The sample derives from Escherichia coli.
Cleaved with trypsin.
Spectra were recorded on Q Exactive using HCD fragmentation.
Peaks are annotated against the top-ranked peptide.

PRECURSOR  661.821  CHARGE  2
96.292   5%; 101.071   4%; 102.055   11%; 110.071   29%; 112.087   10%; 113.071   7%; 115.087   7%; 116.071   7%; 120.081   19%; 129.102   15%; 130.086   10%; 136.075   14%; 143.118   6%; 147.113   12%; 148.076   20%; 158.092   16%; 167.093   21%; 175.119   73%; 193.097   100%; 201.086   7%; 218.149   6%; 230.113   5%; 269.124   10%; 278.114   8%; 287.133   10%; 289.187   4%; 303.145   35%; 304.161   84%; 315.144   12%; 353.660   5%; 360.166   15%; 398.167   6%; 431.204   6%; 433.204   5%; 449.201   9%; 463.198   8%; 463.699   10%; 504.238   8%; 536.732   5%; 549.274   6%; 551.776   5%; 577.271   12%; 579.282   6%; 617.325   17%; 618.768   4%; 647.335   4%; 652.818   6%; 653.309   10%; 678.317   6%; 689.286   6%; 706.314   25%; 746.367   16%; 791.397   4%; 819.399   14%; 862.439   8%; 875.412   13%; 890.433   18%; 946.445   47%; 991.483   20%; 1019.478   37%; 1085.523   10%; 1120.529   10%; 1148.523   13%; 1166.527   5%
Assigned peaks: 102.055 [immonium E], 112.087 [immonium R-17], 136.075 [immonium Y], 158.092 [y1-17], 175.119 [y1], 193.097 [a1], 201.086 [AE internal], 287.133 [y2-17], 304.161 [y2], 353.660 [b5^2], 360.166 [b2-17], 431.204 [b3-17], 433.204 [y3], 504.238 [y4], 549.274 [a4], 551.776 [y9^2], 577.271 [b4], 617.325 [y5], 652.818 [prec-18^2], 653.309 [prec-17^2], 678.317 [a5], 689.286 [b5-17], 706.314 [b5], 746.367 [y6], 819.399 [b6], 862.439 [a7], 875.412 [y7], 890.433 [b7], 946.445 [y8], 991.483 [a8], 1019.478 [b8], 1085.523 [y9-17], 1120.529 [a9], 1148.523 [b9]
Putative IDs:
1) (cam)-YRAEELAEER	90%
Modified residues: carbamidomethylation on the N-terminus
Elemental formula: C55H87N17O21
Calculated mass: 1321.6262 Da
Bonds covered: 9 of 9
Species: Escherichia coli
Measured neutral mass: 1321.627 Da
Order not shown by the fragments: none